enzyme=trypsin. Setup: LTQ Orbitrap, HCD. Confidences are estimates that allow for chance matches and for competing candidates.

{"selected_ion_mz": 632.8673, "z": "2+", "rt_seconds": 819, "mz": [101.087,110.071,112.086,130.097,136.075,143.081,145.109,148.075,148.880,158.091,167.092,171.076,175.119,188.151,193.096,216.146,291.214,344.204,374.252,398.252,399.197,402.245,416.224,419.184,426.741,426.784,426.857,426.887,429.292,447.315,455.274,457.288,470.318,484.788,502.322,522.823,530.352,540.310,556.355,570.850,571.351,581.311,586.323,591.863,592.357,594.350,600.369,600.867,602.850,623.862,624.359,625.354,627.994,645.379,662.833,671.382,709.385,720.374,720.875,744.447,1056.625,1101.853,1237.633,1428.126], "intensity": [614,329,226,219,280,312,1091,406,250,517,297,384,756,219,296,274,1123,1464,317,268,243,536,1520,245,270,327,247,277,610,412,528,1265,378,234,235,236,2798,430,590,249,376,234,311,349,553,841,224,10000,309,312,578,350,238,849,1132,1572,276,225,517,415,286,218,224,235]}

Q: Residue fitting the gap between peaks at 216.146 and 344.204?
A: The gap comes to 128.058. The residue that fits is glutamine (Q), residue mass 128.059.

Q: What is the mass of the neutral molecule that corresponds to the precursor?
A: 1263.720 Da = 2 × (m/z − 1.00728).

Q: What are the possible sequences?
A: (+144.10)-AQLVDM(+15.99)K(+144.10)R (99%)

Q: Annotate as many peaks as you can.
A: {"600.87": "prec-CH4SO++", "530.35": "y3-CH4SO+", "671.38": "b5+", "344.20": "b2+", "457.29": "b3+", "145.11": "tag ion", "645.38": "y4-CH4SO+", "594.35": "y3+", "175.12": "y1+", "429.29": "a3+", "556.36": "b4+", "624.36": "prec-NH3++", "158.09": "y1-NH3+", "744.45": "y5-CH4SO+", "447.32": "y2+", "623.86": "prec-H2O++", "216.15": "b1+", "112.09": "imm(R-NH3)", "188.15": "a1+"}